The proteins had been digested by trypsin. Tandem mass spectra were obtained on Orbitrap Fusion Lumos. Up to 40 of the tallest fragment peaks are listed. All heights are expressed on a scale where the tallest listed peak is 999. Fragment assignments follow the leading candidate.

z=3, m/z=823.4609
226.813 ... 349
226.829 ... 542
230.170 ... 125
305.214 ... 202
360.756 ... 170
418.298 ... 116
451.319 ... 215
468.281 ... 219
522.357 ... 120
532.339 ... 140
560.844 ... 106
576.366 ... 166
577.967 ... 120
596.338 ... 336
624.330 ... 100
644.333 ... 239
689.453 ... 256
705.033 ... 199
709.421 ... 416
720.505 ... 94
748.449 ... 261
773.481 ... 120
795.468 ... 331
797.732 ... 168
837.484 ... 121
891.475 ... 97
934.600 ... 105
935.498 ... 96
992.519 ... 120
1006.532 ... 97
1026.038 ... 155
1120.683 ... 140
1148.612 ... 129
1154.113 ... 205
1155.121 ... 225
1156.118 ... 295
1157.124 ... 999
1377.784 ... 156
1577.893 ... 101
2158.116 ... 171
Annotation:
y(3)	720.505
y(3)++	360.756
y(5)	934.600
y(6)	1120.683
y(6)++	560.844
y(8)	1377.784
y(10)	1577.893
y(14)++	1026.038
b(1)	418.298
b(2)	532.339
b(5)	891.475
b(6)	992.519
intact tag	305.214
First choice: (tmtpro)-LNTEETVQEWVDK(tmtpro)IR - 99%
Molecular formula: C97[13C]14H180N24[15N]4O34
Calculated mass: 2467.3568 Da
Share of listed intensity explained: 20%
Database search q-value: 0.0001